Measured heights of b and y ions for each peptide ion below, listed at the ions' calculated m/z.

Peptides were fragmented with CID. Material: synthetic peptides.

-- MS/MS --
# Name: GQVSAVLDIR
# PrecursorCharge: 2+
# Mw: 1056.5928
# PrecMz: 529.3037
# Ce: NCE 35
mass/charge	int	annotation
175.12	4	y1
186.09	28	b2
285.16	25	b3
288.20	19	y2
308.19	1	y5++
343.71	1	y6++
372.19	9	b4
387.23	1	y7++
403.23	31	y3
436.76	7	y8++
443.22	19	b5
516.31	41	y4
542.29	17	b6
615.38	52	y5
655.38	22	b7
686.42	25	y6
770.40	14	b8
773.45	100	y7
872.52	57	y8
883.49	9	b9

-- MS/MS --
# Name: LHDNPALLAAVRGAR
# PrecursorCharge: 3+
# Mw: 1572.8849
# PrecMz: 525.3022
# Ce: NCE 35
mass/charge	int	annotation
175.12	1	y1
230.14	1	y4++
246.16	1	y2
251.15	13	b2
279.68	1	y5++
289.14	1	b5++
303.18	1	y3
315.20	1	y6++
324.66	1	b6++
350.71	1	y7++
366.18	3	b3
381.20	1	b7++
407.26	1	y8++
437.74	1	b8++
459.28	2	y4
463.80	3	y9++
473.26	1	b9++
480.22	3	b4
499.32	1	y10++
508.78	3	b10++
547.84	7	y11++
558.31	1	b11++
558.35	1	y5
577.27	1	b5
604.86	20	y12++
629.38	1	y6
636.36	1	b12++
648.31	1	b6
662.38	100	y13++
700.39	1	b14++
700.42	1	y7
730.91	3	y14++
761.39	1	b7
813.51	1	y8
874.48	1	b8
926.59	1	y9
945.52	1	b9
1016.55	1	b10
1094.68	1	y11

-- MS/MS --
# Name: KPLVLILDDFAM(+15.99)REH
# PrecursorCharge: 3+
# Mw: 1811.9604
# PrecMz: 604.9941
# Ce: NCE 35
mass/charge	int	annotation
221.11	1	y3++
226.15	2	b2
276.20	1	b5++
285.12	1	y2
294.63	1	y4++
330.15	4	y5++
339.24	1	b3
389.28	1	b7++
403.68	18	y6++
438.31	4	b4
441.22	4	y3
446.80	1	b8++
461.20	16	y7++
504.31	2	b9++
518.71	4	y8++
551.39	4	b5
575.25	7	y9++
577.84	45	b10++
588.26	7	y4
613.36	1	b11++
631.80	5	y10++
659.29	8	y5
664.48	6	b6
686.88	1	b12++
688.34	16	y11++
737.87	22	y12++
777.56	3	b7
794.41	20	y13++
806.36	5	y6
829.45	25	b14++
842.94	100	y14++
892.59	6	b8
921.39	3	y7
1007.61	7	b9
1036.42	3	y8
1149.50	2	y9
1154.68	1	b10
1225.72	1	b11
1262.58	1	y10
1372.75	1	b12
1375.67	1	y11

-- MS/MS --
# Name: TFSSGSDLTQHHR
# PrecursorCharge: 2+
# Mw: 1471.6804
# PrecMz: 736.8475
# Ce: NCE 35
mass/charge	int	annotation
249.12	5	b2
312.18	23	y2
336.16	2	b3
396.22	4	y6++
423.19	2	b4
449.24	31	y3
453.73	3	y7++
480.21	1	b5
497.25	4	y8++
525.76	9	y9++
567.24	3	b6
569.27	27	y10++
577.30	21	y4
581.26	1	b11++
612.79	100	y11++
649.79	1	b12++
678.34	46	y5
682.27	22	b7
686.32	17	y12++
791.43	47	y6
795.35	4	b8
896.40	4	b9
906.45	17	y7
993.49	15	y8
1024.46	4	b10
1050.51	20	y9
1137.54	12	y10
1161.52	21	b11
1224.57	24	y11
1298.58	19	b12
1371.64	1	y12

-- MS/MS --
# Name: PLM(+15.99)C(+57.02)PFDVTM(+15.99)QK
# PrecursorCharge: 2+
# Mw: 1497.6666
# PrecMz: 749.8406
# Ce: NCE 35
mass/charge	int	annotation
211.14	1	b2
275.17	3	y2
358.18	26	b3
369.18	1	y6++
422.21	10	y3
491.24	7	y8++
518.21	19	b4
523.25	30	y4
571.25	3	y9++
615.26	3	b5
622.32	49	y5
644.77	69	y10++
701.31	14	y11++
737.35	16	y6
762.33	9	b6
877.36	43	b7
884.42	6	y7
976.43	16	b8
981.47	100	y8
1077.47	13	b9
1141.50	57	y9
1224.51	20	b10
1288.54	19	y10
1352.57	3	b11
1401.62	1	y11

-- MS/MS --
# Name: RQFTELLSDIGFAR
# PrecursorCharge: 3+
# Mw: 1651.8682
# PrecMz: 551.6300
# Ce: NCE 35
mass/charge	int	annotation
175.12	2	y1
197.12	1	y3++
225.63	1	y4++
246.16	5	y2
267.15	1	b4++
282.17	2	y5++
285.17	1	b2
331.67	1	b5++
339.68	1	y6++
383.20	8	y7++
388.21	9	b6++
393.22	32	y3
432.24	2	b3
439.74	6	y8++
444.75	49	b7++
450.25	100	y4
488.27	22	b8++
496.28	2	y9++
533.28	3	b4
545.78	30	b9++
560.80	1	y10++
563.33	20	y5
602.32	71	b10++
630.83	34	b11++
662.33	10	b5
678.36	18	y6
704.37	17	b12++
739.89	12	b13++
765.39	33	y7
775.41	19	b6
878.47	4	y8
888.49	9	b7
975.53	1	b8
991.56	1	y9
1090.55	13	b9
1221.65	1	y11

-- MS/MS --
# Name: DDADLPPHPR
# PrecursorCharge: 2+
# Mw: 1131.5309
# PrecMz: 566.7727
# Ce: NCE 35
mass/charge	int	annotation
175.12	2	y1
231.06	5	b2
272.17	15	y2
302.10	12	b3
302.17	12	y5++
358.71	5	y6++
409.23	3	y3
416.23	4	y7++
417.13	23	b4
431.19	1	b8++
451.75	20	y8++
506.28	9	y4
509.26	16	y9++
530.21	28	b5
603.34	100	y5
627.26	3	b6
716.42	16	y6
724.31	1	b7
831.45	6	y7
861.37	15	b8
902.48	1	y8
958.43	2	b9

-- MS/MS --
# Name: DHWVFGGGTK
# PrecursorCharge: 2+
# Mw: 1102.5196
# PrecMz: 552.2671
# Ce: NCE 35
mass/charge	int	annotation
210.12	1	y5++
248.16	1	y2
253.09	53	b2
283.65	1	y6++
305.18	1	y3
333.18	1	y7++
343.16	1	b5++
362.20	2	y4
400.18	1	b7++
419.22	10	y5
426.22	1	y8++
428.69	1	b8++
439.17	35	b3
479.21	3	b9++
494.75	41	y9++
538.24	11	b4
566.29	31	y6
665.36	58	y7
685.31	5	b5
742.33	1	b6
799.35	1	b7
851.44	100	y8
856.37	1	b8
957.42	2	b9
988.50	1	y9

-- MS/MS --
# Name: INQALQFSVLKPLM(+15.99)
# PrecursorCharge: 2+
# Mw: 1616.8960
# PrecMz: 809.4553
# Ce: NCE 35
mass/charge	int	annotation
279.14	4	y2
356.19	4	b3
376.19	88	y3
402.24	1	y7++
427.23	11	b4
504.29	100	y4
540.31	12	b5
596.34	2	y10++
617.37	51	y5
621.86	1	b11++
631.86	1	y11++
668.37	16	b6
670.39	4	b12++
695.89	10	y12++
716.44	27	y6
726.93	6	b13++
752.91	6	y13++
803.47	7	y7
815.44	3	b7
902.47	10	b8
950.54	36	y8
1001.54	37	b9
1078.60	27	y9
1114.63	76	b10
1191.68	11	y10
1242.72	70	b11
1262.72	7	y11
1339.77	1	b12
1390.78	2	y12
1452.86	9	b13
1504.82	1	y13